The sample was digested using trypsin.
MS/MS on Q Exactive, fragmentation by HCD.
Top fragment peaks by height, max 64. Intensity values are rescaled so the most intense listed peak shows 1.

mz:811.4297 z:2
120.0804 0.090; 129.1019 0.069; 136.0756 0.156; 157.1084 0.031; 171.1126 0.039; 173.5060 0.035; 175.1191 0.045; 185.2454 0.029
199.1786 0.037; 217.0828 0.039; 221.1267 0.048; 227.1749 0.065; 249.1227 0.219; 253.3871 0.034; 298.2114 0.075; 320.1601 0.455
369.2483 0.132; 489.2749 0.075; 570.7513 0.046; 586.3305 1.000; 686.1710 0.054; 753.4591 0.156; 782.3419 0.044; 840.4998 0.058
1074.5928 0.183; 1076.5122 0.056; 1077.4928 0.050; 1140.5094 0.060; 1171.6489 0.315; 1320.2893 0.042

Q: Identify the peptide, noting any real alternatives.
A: TFAMPPHSPSLIAPR - 0.99

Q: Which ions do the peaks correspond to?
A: 120.0804 is immonium F; 157.1084 is y1-H2O; 175.1191 is y1; 199.1786 is internal-LI-CO; 221.1267 is a2; 227.1749 is internal-LI; 249.1227 is b2; 298.2114 is internal-LIA; 320.1601 is b3; 489.2749 is y9++; 586.3305 is y11++; 753.4591 is y7; 840.4998 is y8; 1074.5928 is y10; 1171.6489 is y11

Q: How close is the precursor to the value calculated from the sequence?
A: Taking 811.4296 as the calculated m/z, the error equals +0.1 ppm.